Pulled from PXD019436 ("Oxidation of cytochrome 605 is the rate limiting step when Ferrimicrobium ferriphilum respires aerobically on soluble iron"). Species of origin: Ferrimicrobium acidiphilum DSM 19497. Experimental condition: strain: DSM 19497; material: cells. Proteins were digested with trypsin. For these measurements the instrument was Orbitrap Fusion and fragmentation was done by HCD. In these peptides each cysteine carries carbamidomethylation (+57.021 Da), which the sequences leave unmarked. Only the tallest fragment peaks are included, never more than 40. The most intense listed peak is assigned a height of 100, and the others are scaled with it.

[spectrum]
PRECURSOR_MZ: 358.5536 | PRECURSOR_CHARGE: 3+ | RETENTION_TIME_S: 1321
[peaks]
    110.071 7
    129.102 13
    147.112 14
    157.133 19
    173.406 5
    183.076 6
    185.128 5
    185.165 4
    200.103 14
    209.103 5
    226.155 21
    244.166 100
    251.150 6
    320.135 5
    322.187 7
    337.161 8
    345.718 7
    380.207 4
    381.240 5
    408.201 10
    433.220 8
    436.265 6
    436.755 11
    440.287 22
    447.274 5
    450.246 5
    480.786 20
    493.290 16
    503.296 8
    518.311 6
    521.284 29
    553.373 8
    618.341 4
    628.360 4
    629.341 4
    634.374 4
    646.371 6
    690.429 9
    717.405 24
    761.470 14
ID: LAQAHLPVPK, very strong
Elemental formula: C50H84N14O12; Calculated monoisotopic mass: 1072.6393 Da; Precursor error: -0.3 ppm; Matched intensity: 80%; Source protein: Putative ABC transporter-binding protein (FEAC_27220, A0A0D8FQH5); Taxon: Ferrimicrobium acidiphilum; Neutral mass: 1072.639 Da; Specificity: one end was not made by the enzyme; Residues the ladder does not order: P7-V8
Interpreted peaks: 147.11 y1, 244.17 y2, 440.29 y4, 553.37 y5, 690.43 y6, 345.72 y6(2+), 761.47 y7, 381.24 y7(2+), 480.79 y9(2+), 185.13 b2, 521.28 b5, 634.37 b6, 129.10 y1-H2O, 226.16 y2-H2O, 436.76 y8-NH3(2+), 157.13 a2, 493.29 a5, 200.10 internal-AQ, 209.10 internal-AH, 251.15 internal-HL, 322.19 internal-AHL, 337.16 internal-QAH, 408.20 internal-AQAH, 447.27 internal-HLPV, 450.25 internal-QAHL, 110.07 imm. H